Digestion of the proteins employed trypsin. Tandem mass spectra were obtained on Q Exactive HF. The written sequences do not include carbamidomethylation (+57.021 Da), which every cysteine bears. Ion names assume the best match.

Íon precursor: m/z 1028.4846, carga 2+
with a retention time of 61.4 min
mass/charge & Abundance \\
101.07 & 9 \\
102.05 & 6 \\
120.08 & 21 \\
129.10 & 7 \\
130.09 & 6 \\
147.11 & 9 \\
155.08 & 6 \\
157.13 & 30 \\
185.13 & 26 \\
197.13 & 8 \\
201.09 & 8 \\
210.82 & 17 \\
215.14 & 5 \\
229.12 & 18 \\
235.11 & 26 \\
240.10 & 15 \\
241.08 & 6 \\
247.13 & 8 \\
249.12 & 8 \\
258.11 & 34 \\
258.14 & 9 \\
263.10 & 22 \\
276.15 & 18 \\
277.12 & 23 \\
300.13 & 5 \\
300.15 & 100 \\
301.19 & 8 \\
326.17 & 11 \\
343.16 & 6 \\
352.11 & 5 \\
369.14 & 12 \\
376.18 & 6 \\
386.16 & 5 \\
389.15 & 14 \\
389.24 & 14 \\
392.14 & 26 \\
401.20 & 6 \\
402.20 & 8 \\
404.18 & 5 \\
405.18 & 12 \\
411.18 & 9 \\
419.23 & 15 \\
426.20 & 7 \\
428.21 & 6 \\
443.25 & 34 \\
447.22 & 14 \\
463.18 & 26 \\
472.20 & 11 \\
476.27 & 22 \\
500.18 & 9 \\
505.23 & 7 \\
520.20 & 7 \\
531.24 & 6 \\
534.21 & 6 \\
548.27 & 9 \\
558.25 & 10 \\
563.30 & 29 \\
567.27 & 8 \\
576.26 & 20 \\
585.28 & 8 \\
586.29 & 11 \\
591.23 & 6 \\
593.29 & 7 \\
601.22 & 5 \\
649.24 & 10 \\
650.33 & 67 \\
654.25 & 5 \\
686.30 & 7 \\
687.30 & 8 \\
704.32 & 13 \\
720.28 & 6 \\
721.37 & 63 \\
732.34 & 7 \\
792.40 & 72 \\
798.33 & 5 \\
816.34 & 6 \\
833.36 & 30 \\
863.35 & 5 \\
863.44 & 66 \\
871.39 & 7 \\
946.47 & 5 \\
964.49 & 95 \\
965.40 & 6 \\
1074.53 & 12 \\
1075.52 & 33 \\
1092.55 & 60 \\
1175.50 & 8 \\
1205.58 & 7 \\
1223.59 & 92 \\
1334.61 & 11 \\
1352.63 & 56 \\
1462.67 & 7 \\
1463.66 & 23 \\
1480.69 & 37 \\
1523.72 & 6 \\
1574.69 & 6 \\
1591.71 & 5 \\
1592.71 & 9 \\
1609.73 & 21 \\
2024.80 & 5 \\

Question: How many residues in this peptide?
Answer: It has 19 residues.

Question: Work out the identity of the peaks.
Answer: 147.11 (y1), 276.15 (y2), 389.24 (y3), 476.27 (y4), 563.30 (y5), 650.33 (y6), 721.37 (y7), 792.40 (y8), 863.44 (y9), 964.49 (y10), 1092.55 (y11), 1223.59 (y12), 1352.63 (y13), 1480.69 (y14), 1609.73 (y15), 185.13 (b2), 300.15 (b3), 447.22 (b4), 576.26 (b5), 704.32 (b6), 833.36 (b7), 129.10 (y1-H2O), 130.09 (y1-NH3), 258.14 (y2-H2O), 946.47 (y10-H2O), 1074.53 (y11-H2O), 1075.52 (y11-NH3), 1205.58 (y12-H2O), 1334.61 (y13-H2O), 1462.67 (y14-H2O), 1463.66 (y14-NH3), 1591.71 (y15-H2O), 1592.71 (y15-NH3), 558.25 (b5-H2O), 686.30 (b6-H2O), 687.30 (b6-NH3), 816.34 (b7-NH3), 1175.50 (b10-H2O), 157.13 (a2), 419.23 (a4), 548.27 (a5), 229.12 (LD internal), 235.11 (DF-CO internal), 240.10 (EQ-H2O internal), 249.12 (FE-CO internal), 258.11 (EQ internal), 263.10 (DF internal), 277.12 (FE internal), 376.18 (LDF internal), 389.15 (QEM internal), 392.14 (DFE internal), 405.18 (FEQ internal), 505.23 (LDFE internal), 520.20 (DFEQ internal), 534.21 (FEQE internal), 101.07 (Imm-Q), 102.05 (Imm-E), 120.08 (Imm-F)

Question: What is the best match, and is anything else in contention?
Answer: ALDFEQEMQTAAASSSLEK
Confidence: 99%
Other candidates: none

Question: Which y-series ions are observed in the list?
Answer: y1, y2, y3, y4, y5, y6, y7, y8, y9, y10, y11, y12, y13, y14 and y15.

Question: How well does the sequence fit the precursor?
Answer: Referenced to the computed m/z of 1028.4806, the error is +3.9 ppm.

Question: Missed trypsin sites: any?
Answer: No, none.